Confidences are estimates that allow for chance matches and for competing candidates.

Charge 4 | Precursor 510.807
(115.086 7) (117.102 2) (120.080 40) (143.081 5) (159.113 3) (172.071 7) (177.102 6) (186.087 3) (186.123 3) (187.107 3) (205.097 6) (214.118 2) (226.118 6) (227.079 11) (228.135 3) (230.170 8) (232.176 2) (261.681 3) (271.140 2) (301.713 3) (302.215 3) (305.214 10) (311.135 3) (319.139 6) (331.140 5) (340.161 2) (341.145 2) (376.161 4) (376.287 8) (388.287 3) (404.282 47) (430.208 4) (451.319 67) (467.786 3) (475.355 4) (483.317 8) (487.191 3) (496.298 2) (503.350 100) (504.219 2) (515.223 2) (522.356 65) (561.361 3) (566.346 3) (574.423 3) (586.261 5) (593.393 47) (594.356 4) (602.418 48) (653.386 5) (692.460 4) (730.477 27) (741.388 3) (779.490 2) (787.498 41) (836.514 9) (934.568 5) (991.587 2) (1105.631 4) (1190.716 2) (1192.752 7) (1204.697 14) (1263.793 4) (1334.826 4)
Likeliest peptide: [+304.2071]-VVVQGFGNVGSVAAK[+304.2071] - very high, 99%
Calculated monoisotopic mass: 2039.2025 Da
Matched intensity: 85%
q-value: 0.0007
Order taken from the database: none
Marked peaks:
- int. AA-CO, 115.086
- immonium F, 120.080
- int. AA, 143.081
- int. SV-CO, 159.113
- int. GN, 172.071
- int. GF-CO, 177.102
- int. QG, 186.087
- int. NV-CO, 186.123
- int. SV, 187.107
- int. GF, 205.097
- int. NV, 214.118
- int. VQ, 228.135
- y_2²⁺, 261.681
- int. GNV, 271.140
- intact tag, 305.214
- int. FGN, 319.139
- int. GFGN, 376.161
- a_1, 376.287
- b_1, 404.282
- y_1, 451.319
- a_2, 475.355
- b_2, 503.350
- y_2, 522.356
- a_3, 574.423
- y_3, 593.393
- b_3, 602.418
- y_4, 692.460
- b_4, 730.477
- y_5, 779.490
- b_5, 787.498
- y_6, 836.514
- b_6, 934.568
- b_7, 991.587
- b_8, 1105.631
- b_9, 1204.697

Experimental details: Protease for the digest: trypsin. For these measurements the instrument was Orbitrap Exploris 480. The software merged each recognised isotope cluster into one peak at charge 1.